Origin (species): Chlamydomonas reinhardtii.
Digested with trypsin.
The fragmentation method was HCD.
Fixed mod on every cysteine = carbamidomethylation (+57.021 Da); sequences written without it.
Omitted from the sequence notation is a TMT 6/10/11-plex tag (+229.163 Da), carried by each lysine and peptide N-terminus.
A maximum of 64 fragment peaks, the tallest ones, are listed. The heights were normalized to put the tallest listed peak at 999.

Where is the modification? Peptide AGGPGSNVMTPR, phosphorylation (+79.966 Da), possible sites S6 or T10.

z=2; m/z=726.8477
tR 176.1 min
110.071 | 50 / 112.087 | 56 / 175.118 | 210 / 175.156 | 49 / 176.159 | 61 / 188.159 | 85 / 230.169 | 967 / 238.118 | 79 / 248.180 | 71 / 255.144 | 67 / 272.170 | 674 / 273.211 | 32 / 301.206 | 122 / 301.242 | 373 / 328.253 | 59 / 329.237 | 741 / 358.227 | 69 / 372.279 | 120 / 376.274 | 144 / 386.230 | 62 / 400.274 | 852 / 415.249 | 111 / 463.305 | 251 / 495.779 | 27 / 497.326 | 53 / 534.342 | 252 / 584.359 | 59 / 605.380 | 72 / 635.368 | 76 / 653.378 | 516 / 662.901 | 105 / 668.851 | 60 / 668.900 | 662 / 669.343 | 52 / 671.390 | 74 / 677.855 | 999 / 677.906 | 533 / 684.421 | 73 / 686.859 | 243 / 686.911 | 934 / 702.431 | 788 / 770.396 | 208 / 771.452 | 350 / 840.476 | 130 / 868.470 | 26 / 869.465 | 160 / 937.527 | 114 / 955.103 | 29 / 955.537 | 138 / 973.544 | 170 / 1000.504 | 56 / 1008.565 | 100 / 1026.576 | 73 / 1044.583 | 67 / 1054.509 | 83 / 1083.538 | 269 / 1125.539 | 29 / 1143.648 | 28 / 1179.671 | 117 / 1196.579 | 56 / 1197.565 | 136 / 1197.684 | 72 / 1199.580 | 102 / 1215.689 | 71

The site of modification is T10; the peptide is AGGPGSNVMT(ph)PR. The ions b7 at 770.396, b8 at 869.465 and b9 at 1000.504 fit T10 and not S6.

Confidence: 99%
Marked peaks:
- 175.118: y1
- 272.170: y2
- 301.206: b1
- 358.227: b2
- 415.249: b3
- 770.396: b7
- 869.465: b8
- 1000.504: b9
- 255.144: y2-17
- 1054.509: y11-98
- 1083.538: b10-98
- 273.211: a1
- 677.855: p-98^2+
- 112.087: imm R-17
- 230.169: intact tag